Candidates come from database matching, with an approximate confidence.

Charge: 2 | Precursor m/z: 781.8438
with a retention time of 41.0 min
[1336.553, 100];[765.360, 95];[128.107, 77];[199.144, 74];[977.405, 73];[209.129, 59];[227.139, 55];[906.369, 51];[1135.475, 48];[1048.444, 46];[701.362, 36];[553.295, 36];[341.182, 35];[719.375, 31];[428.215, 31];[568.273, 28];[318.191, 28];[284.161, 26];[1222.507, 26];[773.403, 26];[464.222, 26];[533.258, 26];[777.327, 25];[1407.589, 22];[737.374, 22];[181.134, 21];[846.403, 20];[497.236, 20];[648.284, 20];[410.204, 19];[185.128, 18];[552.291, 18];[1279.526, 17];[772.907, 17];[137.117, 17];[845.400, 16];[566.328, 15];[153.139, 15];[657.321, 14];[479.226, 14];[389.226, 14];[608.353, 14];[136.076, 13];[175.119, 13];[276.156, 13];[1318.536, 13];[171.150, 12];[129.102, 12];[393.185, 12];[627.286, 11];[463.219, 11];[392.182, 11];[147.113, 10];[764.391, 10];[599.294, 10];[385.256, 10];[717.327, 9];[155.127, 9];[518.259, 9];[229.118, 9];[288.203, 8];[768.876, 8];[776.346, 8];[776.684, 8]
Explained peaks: a(1) 128.107 | y(1)-H2O 129.102 | y(1) 147.113 | a(2) 199.144 | b(2)-H2O 209.129 | b(2) 227.139 | y(2) 276.156 | b(3) 284.161 | b(4) 341.182 | b(5)-H2O 410.204 | b(5) 428.215 | b(6)-H2O 497.236 | y(5) 533.258 | b(7)-H2O 568.273 | y(6) 648.284 | b(8) 657.321 | y(7) 777.327 | y(8) 906.369 | y(9) 977.405 | y(10) 1048.444 | y(11) 1135.475 | y(12) 1222.507 | y(13) 1279.526 | y(14)-H2O 1318.536 | y(14) 1336.553 | y(15) 1407.589
Interpretation: [Acetyl]-IAGGSSAAEEDGAEEK
Match confidence: 75%

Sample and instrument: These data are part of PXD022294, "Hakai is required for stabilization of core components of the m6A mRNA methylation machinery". Organism: Drosophila melanogaster. The sample: strain: S2R+; material: cells; silac mix: Hakai knockdown (heavy) vs lacZ control knockdown (light), forward. Protein cleavage by trypsin. Spectra were acquired by HCD fragmentation; the instrument was Q Exactive Plus.